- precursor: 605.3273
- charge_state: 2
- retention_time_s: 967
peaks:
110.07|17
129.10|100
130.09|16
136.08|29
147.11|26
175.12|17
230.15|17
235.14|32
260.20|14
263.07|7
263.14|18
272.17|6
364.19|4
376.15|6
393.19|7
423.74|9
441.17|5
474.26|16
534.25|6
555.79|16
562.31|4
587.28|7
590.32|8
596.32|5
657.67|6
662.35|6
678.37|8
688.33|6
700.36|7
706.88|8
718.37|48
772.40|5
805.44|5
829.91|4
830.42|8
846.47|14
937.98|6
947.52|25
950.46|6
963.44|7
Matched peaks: y1 +K 147.11, y2 +L 260.20, y6 590.32, y8 +GA 718.37, y9 +K 846.47, y9^2 423.74, y10 +T 947.52, y10^2 474.26, y11^2 +Y 555.79, b2 +VY 263.14, b3 +T 364.19, b10 950.46, y1-H2O 129.10, y1-NH3 130.09, y8-H2O 700.36, a2 235.14, precursor-H2O^2 596.32, int TK 230.15, immonium Y 136.08
Suggested sequence: VYTKGAGSGELK
Confidence in the match: high
Other contenders: -
Formula: C53H88N14O18 | Theoretical neutral mass: 1208.6401 Da | Matched intensity: 73% | Bonds covered: 7 of 11 | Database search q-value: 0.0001 | Protein: Filamin-A (FLNA, P21333) | Position in protein: 505-516 | Observed mass: 1208.640 Da | Stretches of unproven order: G5-A6, G7-E10

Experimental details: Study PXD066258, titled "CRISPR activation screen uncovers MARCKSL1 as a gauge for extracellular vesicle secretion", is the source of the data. Organism(s): Homo sapiens. TurboID streptavidin pull-down gel bands; reduction, alkylation, in-gel trypsin digestion. Digestion: trypsin. The data were collected using HCD fragmentation.